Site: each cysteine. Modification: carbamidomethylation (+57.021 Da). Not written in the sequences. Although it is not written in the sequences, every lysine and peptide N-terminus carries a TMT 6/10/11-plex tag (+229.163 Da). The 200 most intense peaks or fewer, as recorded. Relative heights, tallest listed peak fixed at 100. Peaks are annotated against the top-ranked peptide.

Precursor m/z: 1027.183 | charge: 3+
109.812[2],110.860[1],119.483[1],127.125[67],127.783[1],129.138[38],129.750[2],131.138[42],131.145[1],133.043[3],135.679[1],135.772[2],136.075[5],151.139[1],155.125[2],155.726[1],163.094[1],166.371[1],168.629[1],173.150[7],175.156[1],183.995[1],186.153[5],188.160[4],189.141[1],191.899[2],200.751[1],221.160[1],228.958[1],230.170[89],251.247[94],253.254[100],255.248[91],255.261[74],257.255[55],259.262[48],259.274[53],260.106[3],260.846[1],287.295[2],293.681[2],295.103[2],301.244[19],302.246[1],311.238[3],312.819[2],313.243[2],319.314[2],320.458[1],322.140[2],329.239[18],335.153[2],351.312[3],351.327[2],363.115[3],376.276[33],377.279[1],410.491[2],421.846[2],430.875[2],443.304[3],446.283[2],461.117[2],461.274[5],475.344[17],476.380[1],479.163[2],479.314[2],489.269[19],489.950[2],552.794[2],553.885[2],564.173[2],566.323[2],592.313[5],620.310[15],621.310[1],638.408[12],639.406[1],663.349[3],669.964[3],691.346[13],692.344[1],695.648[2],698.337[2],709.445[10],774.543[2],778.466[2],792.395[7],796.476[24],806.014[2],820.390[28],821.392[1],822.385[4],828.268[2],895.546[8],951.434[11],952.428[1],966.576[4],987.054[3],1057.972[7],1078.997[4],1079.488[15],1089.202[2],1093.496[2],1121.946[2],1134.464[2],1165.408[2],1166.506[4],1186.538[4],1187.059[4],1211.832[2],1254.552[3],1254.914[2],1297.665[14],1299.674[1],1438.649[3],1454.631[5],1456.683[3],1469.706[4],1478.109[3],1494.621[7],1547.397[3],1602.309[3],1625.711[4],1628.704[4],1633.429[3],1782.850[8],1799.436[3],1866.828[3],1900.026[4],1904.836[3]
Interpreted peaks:
| m/z | ion |
|---|---|
| 376.276 | y1 |
| 475.344 | y2 |
| 638.408 | y3 |
| 709.445 | y4 |
| 796.476 | y5 |
| 895.546 | y6 |
| 966.576 | y7 |
| 1297.665 | y10 |
| 329.239 | b1 |
| 489.269 | b2 |
| 620.310 | b3 |
| 691.346 | b4 |
| 820.390 | b5 |
| 951.434 | b6 |
| 1079.488 | b7 |
| 1782.850 | b12 |
| 778.466 | y5-H2O |
| 698.337 | y11-NH3++ |
| 301.244 | a1 |
| 461.274 | a2 |
| 592.313 | a3 |
| 663.349 | a4 |
| 792.395 | a5 |
| 322.140 | SAY internal |
| 363.115 | CMA internal |
| 133.043 | Imm-C(cam) |
| 136.075 | Imm-Y |
| 230.170 | whole tag |
| 127.125 | tag reporter |
| 129.138 | tag reporter |
| 131.138 | tag reporter |
| 131.145 | tag reporter |
| 302.246 | a1 iso1 |
| 377.279 | y1 iso1 |
| 621.310 | b3 iso1 |
| 639.406 | y3 iso1 |
| 692.344 | b4 iso1 |
| 821.392 | b5 iso1 |
Peptide matches: {"VCMAEMQSSKGDGCNAVSAYVK": 0.99}
PTMs: only the fixed ones
Molecular formula: C120[13C]12H218N31[15N]3O41S4
Bonds covered: 15 of 21
From protein: VWFD domain-containing protein (MGAL_10B075027, A0A8B6DL53)
Residues: 1254-1275
Neutral mass: 3078.527 Da

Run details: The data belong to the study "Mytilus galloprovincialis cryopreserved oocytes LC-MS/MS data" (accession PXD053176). The sample was prepared from Mytilus galloprovincialis. Sample conditions: material: oocytes; multiplexed conditions: seawater control, DMSO 1.5 M, ethylene glycol 1.5 M, each cryoprotectant with flash freezing or monitored slow freezing; fraction: 6. The proteins had been digested by trypsin. For these measurements the instrument was LTQ Orbitrap Elite.